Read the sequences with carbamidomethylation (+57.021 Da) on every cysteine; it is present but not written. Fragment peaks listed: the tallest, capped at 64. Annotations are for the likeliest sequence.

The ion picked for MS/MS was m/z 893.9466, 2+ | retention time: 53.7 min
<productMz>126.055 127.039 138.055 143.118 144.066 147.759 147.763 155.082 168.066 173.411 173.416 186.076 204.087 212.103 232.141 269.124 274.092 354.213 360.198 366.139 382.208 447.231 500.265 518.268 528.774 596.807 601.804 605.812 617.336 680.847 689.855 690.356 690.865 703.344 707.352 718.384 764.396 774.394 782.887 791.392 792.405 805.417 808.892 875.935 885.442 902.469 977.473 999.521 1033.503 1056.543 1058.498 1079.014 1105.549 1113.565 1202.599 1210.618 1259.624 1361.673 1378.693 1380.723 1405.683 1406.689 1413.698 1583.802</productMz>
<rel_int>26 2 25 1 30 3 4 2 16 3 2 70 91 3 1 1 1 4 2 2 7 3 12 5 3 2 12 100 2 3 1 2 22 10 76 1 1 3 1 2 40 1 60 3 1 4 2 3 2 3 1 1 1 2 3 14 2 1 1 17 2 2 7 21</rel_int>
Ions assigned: -
Peptide: no reliable match
Measured neutral mass: 1785.879 Da

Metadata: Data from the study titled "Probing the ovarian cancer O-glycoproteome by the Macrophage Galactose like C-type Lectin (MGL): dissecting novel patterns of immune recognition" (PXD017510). Source organism: Homo sapiens. The protein sample was treated with trypsin for digestion. Setup: Orbitrap Fusion, HCD.